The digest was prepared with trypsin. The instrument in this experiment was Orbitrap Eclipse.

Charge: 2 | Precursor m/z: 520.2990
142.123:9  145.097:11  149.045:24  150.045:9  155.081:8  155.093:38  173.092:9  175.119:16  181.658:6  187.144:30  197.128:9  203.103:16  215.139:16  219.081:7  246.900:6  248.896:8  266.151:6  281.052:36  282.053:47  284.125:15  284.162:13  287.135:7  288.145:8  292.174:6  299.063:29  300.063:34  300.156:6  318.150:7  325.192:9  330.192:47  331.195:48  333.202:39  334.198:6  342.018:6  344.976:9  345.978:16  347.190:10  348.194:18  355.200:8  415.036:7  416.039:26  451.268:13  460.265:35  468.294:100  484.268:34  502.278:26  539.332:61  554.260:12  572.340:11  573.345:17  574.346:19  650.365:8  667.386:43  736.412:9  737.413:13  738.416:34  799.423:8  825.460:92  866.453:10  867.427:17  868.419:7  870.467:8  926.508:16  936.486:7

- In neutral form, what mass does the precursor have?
  The neutral mass is 1038.583 Da, from (m/z − 1.00728) × 2.

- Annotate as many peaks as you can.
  {"y1 +R": 175.119, "y4 +PPV": 468.294, "y5 +A": 539.332, "y6 +Q": 667.386, "y6²⁺": 334.198, "y8 +SA": 825.460, "y9 +T": 926.508, "b2 +LT": 215.139, "y4-NH3": 451.268, "y6-NH3": 650.365, "b2-H2O": 197.128, "b3-H2O": 284.162, "b4-H2O": 355.200, "a2": 187.144, "int APP": 266.151, "int SAQ": 287.135}

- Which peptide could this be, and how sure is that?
  LTSAQAPPVR
Posterior probability: 0.99

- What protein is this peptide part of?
  ESX-5 secretion system protein EccC5 (eccC5, P9WNA5), residues 1115 to 1124.

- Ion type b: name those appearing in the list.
  b2.

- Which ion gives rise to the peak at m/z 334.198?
  The peak at m/z 334.198 is y6²⁺: the last 6 residues (QAPPVR), charge 2+.

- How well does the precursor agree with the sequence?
  Calculated m/z: 520.2984; error: +1.2 ppm.